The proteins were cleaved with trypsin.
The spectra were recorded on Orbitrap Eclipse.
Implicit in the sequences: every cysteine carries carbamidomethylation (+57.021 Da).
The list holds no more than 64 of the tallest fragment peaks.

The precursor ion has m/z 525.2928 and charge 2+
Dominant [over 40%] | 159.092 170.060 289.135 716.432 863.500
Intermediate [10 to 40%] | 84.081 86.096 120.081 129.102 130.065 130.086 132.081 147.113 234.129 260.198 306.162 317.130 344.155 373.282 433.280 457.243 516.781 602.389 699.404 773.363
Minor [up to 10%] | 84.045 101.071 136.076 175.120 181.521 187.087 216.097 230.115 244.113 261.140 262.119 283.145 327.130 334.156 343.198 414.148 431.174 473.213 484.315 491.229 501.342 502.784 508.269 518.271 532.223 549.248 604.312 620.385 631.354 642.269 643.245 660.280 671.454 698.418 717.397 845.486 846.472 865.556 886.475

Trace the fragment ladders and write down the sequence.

Precursor record: m/z 525.2928 | charge 2+ | neutral mass 1048.571 Da.

Stepping through the y ions from the C-terminus, beginning from water plus a proton (19.018):
y1 147.113: +128.095 = K
y2 260.198: +113.085 = L/I
y3 373.282: +113.084 = L/I
y4 501.342: +128.060 = Q
y5 602.389: +101.047 = T
y6 716.432: +114.043 = N
y7 863.500: +147.068 = F
Last y ion to MH+: 186.08 = W

b series read N-terminus first; origin at a proton (1.007):
b2 334.156: +333.149 = a gap that fits F + W (order open)
b4 549.248: +215.092 = a gap that fits N + T, or Q + S (order open)

For the matched peptide, WFNTQLLK, the calculated mass is 1048.571 Da. These steps cannot tell L from I.

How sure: confident
Ion assignments:
147.11	y1
260.20	y2
373.28	y3
501.34	y4
602.39	y5
716.43	y6
863.50	y7
334.16	b2
549.25	b4
129.10	y1-H2O
130.09	y1-NH3
484.32	y4-NH3
698.42	y6-H2O
699.40	y6-NH3
845.49	y7-H2O
846.47	y7-NH3
431.17	b3-NH3
532.22	b4-NH3
660.28	b5-NH3
773.36	b6-NH3
306.16	a2
516.78	prec-NH3++
216.10	int(NT)
230.12	int(TQ)
262.12	int(FN)
343.20	int(TQL)
344.16	int(NTQ)
457.24	int(NTQL)
491.23	int(FNTQ)
84.05	imm Q-NH3
84.08	imm K-NH3
86.10	imm L/I
101.07	imm Q
120.08	imm F
159.09	imm W